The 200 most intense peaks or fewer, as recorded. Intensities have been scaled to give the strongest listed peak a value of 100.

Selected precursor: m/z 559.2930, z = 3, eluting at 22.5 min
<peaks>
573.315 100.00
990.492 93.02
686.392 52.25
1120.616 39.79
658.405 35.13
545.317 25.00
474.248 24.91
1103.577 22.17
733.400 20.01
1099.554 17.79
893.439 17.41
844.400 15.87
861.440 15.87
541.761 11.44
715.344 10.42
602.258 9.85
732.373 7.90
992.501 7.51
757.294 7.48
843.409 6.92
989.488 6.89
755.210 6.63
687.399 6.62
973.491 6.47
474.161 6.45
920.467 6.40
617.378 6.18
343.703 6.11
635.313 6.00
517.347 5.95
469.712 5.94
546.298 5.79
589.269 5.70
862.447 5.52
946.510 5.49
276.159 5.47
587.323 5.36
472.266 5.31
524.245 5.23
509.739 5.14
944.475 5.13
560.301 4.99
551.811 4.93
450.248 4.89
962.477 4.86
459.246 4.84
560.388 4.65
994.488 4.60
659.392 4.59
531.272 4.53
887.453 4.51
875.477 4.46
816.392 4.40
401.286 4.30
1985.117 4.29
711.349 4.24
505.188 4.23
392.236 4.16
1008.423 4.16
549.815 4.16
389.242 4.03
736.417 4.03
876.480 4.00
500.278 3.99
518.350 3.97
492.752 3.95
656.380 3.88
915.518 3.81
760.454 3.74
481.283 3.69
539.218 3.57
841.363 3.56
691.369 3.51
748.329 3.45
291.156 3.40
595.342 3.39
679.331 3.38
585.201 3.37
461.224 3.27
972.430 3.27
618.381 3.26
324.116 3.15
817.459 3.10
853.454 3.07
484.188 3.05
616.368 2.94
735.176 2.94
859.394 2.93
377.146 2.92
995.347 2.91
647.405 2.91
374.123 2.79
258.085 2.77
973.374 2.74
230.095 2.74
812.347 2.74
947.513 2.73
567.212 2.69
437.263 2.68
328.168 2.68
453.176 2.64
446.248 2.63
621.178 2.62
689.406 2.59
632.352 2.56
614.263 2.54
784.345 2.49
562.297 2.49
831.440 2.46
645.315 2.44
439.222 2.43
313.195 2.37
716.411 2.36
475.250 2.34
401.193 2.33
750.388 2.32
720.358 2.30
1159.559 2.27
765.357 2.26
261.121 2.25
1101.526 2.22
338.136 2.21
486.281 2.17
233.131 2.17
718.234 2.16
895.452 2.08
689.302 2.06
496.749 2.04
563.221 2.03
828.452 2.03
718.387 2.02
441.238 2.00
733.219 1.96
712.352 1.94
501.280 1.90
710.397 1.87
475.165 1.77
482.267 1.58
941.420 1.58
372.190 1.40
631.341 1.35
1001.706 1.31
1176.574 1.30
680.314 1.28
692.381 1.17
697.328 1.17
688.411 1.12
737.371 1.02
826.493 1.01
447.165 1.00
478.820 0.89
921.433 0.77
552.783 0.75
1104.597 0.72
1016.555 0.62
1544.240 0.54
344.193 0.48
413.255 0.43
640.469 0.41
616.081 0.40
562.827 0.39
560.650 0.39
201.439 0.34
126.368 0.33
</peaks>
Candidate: GRPYVIPC(+57.02)SEKLEK
Match confidence: 0.90
Mods: carbamidomethylation on C8
Molecular formula: C74H122N20O22S
Theoretical neutral mass: 1674.8763 Da
Error: -11.4 ppm
Explained intensity: 46%
Bonds covered: 8 of 13
Precursor neutral mass: 1674.857 Da
Order taken from the database: G1-Y4, S9-E10, E13-K14
Fragment matches:
b5	573.315
y8	990.492
b6	686.392
a6	658.405
a5	545.317
b4	474.248
y9	1103.577
y6	733.400
y7	893.439
int. PC(+57.02)SEKL	715.344
int. PC(+57.02)SEK	602.258
b6 isotope	687.399
b6^2	343.703
b11-18^2	635.313
y2	276.159
b7^2	392.236
y3	389.242
a4	446.248
b4 isotope	475.250
b10	1159.559
int. PY	261.121

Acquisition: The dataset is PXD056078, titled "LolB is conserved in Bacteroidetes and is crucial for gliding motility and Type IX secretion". The sample is from Flavobacterium johnsoniae. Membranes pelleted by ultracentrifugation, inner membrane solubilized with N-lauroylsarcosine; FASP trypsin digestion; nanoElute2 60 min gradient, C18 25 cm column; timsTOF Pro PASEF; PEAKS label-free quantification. Proteolysis: trypsin. The experiment used timsTOF Pro as its mass spectrometer.